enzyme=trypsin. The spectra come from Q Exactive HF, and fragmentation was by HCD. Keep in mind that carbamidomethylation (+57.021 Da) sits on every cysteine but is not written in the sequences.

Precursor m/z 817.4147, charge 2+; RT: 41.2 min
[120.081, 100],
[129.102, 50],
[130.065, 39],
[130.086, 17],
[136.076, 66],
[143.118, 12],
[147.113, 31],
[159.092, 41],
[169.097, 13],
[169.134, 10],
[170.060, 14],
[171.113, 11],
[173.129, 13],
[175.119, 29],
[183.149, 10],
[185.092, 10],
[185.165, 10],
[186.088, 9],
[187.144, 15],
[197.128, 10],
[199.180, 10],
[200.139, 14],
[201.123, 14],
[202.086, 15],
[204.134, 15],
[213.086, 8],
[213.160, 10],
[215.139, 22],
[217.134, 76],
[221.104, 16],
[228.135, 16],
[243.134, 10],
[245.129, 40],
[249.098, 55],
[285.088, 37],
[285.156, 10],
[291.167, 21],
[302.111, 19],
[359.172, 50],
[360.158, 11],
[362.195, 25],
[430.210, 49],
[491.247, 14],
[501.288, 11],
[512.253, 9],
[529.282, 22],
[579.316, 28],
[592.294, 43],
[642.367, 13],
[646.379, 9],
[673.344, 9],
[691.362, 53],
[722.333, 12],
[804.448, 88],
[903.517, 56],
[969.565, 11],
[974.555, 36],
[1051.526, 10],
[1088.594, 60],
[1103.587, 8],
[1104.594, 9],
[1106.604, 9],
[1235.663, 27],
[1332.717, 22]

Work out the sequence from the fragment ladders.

The 2+ precursor ion, m/z 817.4147, has neutral mass 1632.815 Da.

In the y series, reading runs from the C-terminus and begins at water plus a proton (19.018):
y1 147.113: +128.095 = K
y2 204.134: +57.021 = G
y3 291.167: +87.033 = S
y5 491.247: +200.080 = a mass that would fit A + E
y6 592.294: +101.047 = T
y7 691.362: +99.068 = V
y8 804.448: +113.086 = L/I
y9 903.517: +99.069 = V
y10 974.555: +71.038 = A
y11 1088.594: +114.039 = N
y12 1235.663: +147.069 = F
y13 1332.717: +97.054 = P
Whole peptide (MH+) minus the last y ion: 301.11 = a mass that would fit D + W

Result: [301.11 Da]PFNAVLVT[200.080 Da]SGK, incomplete where a mass is shown. Mass does not tell L from I, so L stands for either.

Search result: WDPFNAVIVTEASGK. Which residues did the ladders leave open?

301.11: WD, 301.106 by calculation
200.080: EA, 200.080 by calculation
The peptide's calculated mass is 1632.815 Da.

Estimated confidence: 99%
Ions assigned:
mz,ion
147.11,y1
204.13,y2
291.17,y3
491.25,y5
592.29,y6
691.36,y7
804.45,y8
903.52,y9
974.56,y10
1088.59,y11
1235.66,y12
1332.72,y13
302.11,b2
129.10,y1-H2O
130.09,y1-NH3
143.12,internal AV-CO
171.11,internal AV
173.13,internal VT-CO
185.09,internal DP-CO
185.17,internal VI-CO
186.09,internal NA
201.12,internal VT
213.09,internal DP
213.16,internal VI
217.13,internal PF-CO
245.13,internal PF
285.16,internal NAV
359.17,internal PFN
360.16,internal DPF
430.21,internal PFNA
120.08,Imm-F
159.09,Imm-W